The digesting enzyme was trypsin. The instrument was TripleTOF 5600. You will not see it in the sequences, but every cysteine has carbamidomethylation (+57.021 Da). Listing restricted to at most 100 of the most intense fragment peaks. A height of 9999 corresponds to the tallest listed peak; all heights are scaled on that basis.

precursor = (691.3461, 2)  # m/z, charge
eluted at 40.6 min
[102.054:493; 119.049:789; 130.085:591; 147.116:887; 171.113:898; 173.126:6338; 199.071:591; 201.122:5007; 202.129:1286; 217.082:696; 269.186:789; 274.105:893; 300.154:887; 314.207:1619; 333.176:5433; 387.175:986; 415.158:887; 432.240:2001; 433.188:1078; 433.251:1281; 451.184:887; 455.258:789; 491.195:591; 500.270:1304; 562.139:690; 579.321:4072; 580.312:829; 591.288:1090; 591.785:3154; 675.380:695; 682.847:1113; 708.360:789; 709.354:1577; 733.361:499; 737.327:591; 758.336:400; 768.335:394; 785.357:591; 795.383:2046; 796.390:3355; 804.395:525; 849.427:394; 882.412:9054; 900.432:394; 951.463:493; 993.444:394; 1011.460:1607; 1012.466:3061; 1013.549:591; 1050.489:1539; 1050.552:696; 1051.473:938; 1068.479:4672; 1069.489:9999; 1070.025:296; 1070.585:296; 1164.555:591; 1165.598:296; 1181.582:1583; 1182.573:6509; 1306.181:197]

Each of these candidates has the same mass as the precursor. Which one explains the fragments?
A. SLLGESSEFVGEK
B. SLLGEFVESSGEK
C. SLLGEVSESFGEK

Option A: SLLGESSEFVGEK. The counts of b and y ions that match are 13 for A, 9 for B and 9 for C.

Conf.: 99%
Fragment ions: y_8 (882.412); a_2 (173.126); y_3 (333.176); b_2 (201.122); y_10 (1068.479); y_5 (579.321); y_7 (795.383); y_4 (432.240); b_3 (314.207); y_9 (1011.460); y_11 (1181.582); y_10-H2O (1050.489); b_5 (500.270); y_11++ (591.288); y_10-NH3 (1051.473); internal LG (171.113); internal GES (274.105); internal LGE (300.154); internal SSEF (451.184); y_6 (708.360); internal ES (217.082); y_1-NH3 (130.085); internal ES-H2O (199.071); b_8-H2O (785.357); y_11-NH3 (1164.555); Imm-E (102.054); y_9-H2O (993.444)